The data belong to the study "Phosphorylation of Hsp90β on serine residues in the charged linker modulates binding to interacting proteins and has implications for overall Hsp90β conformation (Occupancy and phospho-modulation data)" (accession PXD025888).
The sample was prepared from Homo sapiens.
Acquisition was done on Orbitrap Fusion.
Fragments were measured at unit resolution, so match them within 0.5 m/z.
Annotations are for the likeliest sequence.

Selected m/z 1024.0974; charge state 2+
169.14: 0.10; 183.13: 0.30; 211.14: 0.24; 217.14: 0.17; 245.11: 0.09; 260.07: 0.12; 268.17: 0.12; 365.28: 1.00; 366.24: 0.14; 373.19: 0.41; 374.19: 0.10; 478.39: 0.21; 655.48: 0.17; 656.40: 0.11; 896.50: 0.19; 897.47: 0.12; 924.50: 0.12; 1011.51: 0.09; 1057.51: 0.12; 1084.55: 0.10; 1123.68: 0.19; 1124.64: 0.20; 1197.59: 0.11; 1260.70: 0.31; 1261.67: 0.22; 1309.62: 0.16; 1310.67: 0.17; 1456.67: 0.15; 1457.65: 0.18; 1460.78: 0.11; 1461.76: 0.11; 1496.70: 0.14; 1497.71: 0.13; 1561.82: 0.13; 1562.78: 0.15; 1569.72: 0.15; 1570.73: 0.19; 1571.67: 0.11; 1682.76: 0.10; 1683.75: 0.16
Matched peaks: 268.17 [y2], 365.28 [y3], 478.39 [y4], 1123.68 [y10], 1260.70 [y11], 1460.78 [y13], 1561.82 [y14], 245.11 [b2], 373.19 [b3], 924.50 [b8], 1011.51 [b9], 1124.64 [b10], 1309.62 [b12], 655.48 [b12++], 1456.67 [b13], 1569.72 [b14], 217.14 [a2], 896.50 [a8], 366.24 [y3 M+1], 374.19 [b3 M+1], 1261.67 [y11 M+1], 1461.76 [y13 M+1], 1562.78 [y14 M+1]
Candidate peptides:
1) LMQITSLHSLNAFLLPIK(+8) (high, 99%)
Formula: C89[13C]6H159N21[15N]2O24S
Theoretical neutral mass: 2046.1791 Da
Mass error: +0.6 ppm
Organism: Homo sapiens
Measured neutral mass: 2046.180 Da
Residues whose order the peaks leave open: L1-M2, S6-L7, N11-A12, I17-K18